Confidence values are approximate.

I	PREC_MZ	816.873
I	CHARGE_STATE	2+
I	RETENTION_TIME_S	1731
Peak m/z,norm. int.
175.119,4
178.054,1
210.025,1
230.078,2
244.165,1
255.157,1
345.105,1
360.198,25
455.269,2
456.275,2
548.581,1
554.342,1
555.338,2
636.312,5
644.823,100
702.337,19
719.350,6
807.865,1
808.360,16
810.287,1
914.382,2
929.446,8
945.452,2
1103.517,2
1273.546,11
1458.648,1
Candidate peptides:
#1 NDDPASASRPFDANR - 90%
Mods: none
Chemical formula: C66H101N23O26
Matched intensity: 88%
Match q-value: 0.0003
Protein's organism: Amycolatopsis mediterranei
Neutral mass: 1631.731 Da
Fragment assignments: 175.119: y1 | 230.078: b2 | 345.105: b3 | 360.198: y3 | 636.312: y12-NH3 2+ | 644.823: y12 2+ | 702.337: y13 2+ | 719.350: y6 | 807.865: p-H2O 2+ | 808.360: p-NH3 2+ | 945.452: y8-NH3 | 1103.517: y10-NH3 | 1273.546: b12

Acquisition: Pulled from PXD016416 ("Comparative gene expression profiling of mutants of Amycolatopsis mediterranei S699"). The sample under study is from Amycolatopsis mediterranei S699. The sample: material: cells. The protease used was trypsin. Acquired on Q Exactive.